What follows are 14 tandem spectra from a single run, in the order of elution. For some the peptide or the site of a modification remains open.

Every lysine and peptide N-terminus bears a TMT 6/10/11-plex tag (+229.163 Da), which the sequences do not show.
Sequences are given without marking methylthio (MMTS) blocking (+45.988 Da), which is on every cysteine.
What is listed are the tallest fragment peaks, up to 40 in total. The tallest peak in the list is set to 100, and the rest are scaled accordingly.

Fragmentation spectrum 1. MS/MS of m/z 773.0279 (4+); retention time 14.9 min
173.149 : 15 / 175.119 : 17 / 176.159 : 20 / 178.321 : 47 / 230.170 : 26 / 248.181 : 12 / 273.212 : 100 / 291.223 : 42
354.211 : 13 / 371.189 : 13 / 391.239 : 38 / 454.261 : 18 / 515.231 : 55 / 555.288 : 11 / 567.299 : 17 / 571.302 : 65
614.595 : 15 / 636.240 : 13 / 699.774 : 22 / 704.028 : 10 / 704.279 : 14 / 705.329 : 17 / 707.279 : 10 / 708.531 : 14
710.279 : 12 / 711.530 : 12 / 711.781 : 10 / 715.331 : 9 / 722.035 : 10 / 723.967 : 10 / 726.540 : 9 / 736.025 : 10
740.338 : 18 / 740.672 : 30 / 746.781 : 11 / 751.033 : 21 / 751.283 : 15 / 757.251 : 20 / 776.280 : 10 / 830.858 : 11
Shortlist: unidentified

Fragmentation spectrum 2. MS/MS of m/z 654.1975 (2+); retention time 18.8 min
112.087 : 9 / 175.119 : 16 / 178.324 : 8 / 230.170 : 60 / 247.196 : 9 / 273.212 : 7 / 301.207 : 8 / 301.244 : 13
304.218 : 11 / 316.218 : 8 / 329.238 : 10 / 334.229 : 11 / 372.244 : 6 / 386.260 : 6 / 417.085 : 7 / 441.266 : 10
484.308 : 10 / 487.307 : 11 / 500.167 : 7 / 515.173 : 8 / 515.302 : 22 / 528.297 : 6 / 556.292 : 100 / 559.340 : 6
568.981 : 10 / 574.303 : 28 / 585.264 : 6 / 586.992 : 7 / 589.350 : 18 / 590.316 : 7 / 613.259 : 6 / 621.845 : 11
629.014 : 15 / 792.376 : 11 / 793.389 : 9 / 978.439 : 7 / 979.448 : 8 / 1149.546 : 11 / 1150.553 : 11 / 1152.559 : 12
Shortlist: unidentified

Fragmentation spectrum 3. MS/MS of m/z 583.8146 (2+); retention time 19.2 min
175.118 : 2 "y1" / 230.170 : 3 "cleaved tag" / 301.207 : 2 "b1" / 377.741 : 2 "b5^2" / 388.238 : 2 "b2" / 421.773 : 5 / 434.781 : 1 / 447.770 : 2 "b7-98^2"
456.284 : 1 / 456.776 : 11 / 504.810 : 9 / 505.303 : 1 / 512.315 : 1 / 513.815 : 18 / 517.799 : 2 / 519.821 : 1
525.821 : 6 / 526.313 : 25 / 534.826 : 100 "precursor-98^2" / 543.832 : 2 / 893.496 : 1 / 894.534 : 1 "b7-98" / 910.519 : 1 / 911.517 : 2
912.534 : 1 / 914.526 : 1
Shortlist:
- ASPLRAS(ph)R	likely

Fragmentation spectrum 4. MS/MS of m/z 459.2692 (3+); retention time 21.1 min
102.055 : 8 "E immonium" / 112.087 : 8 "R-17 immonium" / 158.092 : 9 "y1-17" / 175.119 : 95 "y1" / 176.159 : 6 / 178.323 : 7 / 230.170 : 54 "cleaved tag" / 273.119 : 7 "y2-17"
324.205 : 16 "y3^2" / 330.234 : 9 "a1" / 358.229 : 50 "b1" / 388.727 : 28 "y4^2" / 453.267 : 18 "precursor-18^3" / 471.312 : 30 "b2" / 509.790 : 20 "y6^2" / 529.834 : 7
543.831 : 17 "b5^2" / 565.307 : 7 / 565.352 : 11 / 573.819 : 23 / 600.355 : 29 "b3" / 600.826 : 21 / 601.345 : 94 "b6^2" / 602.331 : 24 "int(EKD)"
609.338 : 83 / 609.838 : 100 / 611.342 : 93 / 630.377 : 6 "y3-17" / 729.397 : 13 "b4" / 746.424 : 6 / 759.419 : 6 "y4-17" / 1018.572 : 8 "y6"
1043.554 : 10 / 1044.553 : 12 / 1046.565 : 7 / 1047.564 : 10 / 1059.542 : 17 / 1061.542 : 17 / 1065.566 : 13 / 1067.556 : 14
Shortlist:
- QLEEKDR	very likely
Matched intensity: 54% | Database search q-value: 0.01 | Order not fixed by the main ion series: none

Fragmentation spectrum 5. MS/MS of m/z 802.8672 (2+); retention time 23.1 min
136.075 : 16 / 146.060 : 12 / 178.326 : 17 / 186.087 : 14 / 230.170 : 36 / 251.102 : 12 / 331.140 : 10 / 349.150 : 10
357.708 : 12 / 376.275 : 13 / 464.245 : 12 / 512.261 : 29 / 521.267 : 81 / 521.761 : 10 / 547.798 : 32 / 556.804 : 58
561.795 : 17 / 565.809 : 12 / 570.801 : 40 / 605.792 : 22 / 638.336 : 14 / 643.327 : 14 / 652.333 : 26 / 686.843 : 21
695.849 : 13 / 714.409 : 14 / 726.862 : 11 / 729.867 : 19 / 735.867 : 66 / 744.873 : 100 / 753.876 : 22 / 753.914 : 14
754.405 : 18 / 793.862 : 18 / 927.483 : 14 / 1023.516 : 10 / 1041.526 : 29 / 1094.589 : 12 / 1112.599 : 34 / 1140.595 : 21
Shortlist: unknown

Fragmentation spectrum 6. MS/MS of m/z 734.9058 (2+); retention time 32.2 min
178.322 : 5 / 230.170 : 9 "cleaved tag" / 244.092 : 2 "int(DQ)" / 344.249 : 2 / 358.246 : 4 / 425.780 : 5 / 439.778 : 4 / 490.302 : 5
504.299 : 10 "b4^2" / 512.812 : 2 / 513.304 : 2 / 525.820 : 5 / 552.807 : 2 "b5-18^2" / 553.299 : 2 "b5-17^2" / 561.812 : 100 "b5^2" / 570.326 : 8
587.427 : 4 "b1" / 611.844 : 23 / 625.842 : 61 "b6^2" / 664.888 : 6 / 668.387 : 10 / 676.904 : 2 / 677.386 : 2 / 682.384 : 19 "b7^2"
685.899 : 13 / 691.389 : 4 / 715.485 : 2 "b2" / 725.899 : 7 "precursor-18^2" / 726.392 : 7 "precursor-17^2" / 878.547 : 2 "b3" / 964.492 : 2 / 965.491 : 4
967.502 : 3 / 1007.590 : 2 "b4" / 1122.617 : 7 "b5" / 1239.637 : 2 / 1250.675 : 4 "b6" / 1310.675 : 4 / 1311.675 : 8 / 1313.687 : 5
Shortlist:
- KQYEDQLS	very likely
Matched intensity: 65% | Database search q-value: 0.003 | Order not fixed by the main ion series: none

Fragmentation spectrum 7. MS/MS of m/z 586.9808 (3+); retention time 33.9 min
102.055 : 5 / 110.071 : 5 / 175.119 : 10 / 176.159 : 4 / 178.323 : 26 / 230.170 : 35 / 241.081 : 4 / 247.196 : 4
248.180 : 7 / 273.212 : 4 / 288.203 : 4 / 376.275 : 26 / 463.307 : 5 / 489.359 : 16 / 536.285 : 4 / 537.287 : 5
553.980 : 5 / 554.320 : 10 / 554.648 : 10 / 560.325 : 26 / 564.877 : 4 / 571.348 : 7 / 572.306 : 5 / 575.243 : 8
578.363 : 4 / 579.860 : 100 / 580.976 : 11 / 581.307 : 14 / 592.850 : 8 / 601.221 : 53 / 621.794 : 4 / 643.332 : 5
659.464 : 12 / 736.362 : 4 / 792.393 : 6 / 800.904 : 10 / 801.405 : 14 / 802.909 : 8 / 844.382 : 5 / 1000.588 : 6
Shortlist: no peptide assigned

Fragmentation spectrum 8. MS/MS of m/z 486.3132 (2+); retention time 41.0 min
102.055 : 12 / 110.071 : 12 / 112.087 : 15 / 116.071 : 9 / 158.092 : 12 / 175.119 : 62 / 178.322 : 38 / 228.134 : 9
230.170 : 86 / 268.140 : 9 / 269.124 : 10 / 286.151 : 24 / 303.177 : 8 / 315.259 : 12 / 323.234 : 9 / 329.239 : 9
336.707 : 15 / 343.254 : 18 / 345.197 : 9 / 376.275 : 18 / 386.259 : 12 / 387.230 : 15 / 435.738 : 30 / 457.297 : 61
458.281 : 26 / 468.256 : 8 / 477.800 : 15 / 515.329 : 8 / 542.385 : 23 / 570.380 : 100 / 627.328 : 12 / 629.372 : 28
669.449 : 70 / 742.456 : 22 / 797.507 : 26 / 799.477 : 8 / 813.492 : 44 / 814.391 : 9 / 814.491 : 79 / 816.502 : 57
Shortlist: none found

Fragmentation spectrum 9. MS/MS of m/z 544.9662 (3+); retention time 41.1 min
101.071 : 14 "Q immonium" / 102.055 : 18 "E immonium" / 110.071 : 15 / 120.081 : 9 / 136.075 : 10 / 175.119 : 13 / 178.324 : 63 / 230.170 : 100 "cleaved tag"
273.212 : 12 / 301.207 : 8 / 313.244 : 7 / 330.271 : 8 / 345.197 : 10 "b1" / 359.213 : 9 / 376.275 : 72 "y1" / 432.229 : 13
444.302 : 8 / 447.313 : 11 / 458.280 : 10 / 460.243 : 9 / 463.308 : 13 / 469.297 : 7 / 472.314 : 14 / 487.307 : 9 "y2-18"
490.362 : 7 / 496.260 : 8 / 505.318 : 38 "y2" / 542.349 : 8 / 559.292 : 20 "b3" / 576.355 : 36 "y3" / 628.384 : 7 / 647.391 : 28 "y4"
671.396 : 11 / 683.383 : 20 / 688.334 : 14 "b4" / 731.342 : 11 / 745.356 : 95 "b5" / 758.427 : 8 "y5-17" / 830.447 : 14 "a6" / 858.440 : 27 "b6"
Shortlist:
- DVDEGLQAAEK	near certain
Matched intensity: 62% | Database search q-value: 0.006 | Order not fixed by the main ion series: V2-D3

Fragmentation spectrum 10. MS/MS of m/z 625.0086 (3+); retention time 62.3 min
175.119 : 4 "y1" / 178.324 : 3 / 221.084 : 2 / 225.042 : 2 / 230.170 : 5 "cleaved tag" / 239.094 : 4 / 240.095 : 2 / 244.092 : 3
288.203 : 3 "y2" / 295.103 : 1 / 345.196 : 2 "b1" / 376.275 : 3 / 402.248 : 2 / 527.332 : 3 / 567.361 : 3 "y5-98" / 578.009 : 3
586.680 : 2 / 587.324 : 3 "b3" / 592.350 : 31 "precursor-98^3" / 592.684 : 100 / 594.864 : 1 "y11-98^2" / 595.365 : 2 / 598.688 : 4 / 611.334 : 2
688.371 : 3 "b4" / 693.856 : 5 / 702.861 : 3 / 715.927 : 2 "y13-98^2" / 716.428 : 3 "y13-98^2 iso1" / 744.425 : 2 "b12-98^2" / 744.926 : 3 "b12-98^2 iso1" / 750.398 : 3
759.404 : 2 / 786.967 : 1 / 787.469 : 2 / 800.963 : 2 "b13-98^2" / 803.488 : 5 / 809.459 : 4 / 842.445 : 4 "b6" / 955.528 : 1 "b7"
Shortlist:
- DIETPGLPRPLS(ph)LR	near certain
Matched intensity: 31% | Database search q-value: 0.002 | Order not fixed by the main ion series: I2-E3, P5-G6, P8-S12

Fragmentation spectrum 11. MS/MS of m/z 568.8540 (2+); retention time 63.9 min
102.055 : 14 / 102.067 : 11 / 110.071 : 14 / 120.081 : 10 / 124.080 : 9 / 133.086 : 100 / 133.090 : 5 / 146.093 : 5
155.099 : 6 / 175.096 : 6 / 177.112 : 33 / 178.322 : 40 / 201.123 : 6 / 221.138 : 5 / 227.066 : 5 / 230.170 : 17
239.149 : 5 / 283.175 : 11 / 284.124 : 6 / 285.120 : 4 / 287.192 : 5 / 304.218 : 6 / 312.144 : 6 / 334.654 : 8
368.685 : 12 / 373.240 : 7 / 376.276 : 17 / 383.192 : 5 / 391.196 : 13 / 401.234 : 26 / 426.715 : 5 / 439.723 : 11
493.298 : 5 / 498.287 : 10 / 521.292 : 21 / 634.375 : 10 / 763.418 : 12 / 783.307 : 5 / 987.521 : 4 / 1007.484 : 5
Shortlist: not identified

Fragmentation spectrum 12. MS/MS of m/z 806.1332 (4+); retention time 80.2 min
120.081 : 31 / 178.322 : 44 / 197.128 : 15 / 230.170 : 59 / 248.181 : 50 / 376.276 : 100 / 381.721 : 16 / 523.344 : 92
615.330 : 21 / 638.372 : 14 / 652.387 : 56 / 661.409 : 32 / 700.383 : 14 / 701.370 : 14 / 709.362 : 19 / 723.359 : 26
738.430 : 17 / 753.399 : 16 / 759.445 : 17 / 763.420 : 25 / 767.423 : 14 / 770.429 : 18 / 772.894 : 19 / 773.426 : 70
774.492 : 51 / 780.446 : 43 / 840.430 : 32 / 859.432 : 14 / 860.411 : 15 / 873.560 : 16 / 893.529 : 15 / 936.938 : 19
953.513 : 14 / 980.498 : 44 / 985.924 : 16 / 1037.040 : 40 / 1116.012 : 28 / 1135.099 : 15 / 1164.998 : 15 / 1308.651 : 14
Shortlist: none found

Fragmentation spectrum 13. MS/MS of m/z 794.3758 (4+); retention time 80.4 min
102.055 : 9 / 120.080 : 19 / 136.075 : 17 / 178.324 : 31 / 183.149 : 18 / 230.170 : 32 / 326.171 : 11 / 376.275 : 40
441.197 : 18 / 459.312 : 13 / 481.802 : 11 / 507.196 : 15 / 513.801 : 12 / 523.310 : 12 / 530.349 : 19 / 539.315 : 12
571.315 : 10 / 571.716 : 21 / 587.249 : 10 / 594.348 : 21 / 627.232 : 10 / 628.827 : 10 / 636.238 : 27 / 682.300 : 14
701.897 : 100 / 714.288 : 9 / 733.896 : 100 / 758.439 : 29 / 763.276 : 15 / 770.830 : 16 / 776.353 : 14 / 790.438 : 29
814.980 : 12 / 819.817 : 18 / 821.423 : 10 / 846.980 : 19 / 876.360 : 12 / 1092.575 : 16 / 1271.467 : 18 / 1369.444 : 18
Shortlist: no reliable match

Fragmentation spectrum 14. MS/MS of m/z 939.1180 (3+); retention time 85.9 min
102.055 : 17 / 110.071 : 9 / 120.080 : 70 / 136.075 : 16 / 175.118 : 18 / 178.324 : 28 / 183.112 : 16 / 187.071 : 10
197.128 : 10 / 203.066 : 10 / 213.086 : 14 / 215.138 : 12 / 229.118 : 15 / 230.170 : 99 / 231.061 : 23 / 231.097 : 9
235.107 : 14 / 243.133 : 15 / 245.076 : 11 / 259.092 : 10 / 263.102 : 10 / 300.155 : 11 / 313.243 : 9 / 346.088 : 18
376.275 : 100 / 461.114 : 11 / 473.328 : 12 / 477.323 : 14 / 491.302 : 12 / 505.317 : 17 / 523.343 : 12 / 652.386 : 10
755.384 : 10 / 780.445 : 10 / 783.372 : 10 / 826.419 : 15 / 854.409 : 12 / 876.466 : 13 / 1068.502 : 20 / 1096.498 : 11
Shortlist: unknown

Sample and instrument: Derived from Mus musculus. Sample details: strain: C57BL/6J; material: quadriceps muscle; extract: TiO2 phosphopeptide enrichment (acetyl-lysine flow-through); sex: female; mixed groups: young, aged, aged + Corylin, pooled reference. Digestion was done with trypsin. What were the spectra measured on? Orbitrap Fusion Lumos.